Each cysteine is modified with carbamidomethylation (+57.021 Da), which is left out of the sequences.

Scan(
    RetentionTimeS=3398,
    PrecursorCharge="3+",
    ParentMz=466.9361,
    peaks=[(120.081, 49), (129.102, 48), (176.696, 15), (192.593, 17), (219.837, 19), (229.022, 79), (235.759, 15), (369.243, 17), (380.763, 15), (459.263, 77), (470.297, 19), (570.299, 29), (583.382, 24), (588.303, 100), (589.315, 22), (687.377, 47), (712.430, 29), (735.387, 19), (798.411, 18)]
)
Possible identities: {"KIVELEVENRGL": "90%"}
Precursor error: -1.0 ppm
Cleavages seen: 5 of 11
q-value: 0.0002
Order not shown by the fragments: K1-E4, N9-L12
Interpreted peaks: 459.263 y(4); 588.303 y(5); 687.377 y(6); 470.297 b(4); 583.382 b(5); 712.430 b(6); 570.299 y(5)-H2O; 798.411 y(7)-H2O

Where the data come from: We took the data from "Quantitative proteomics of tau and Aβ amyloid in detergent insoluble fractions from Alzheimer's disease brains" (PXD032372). Sample organism: Homo sapiens. Sample conditions: material: frontal cortex; clinical group: Alzheimer's disease. The digesting enzyme was Lys-N. Measured on Orbitrap Eclipse (HCD).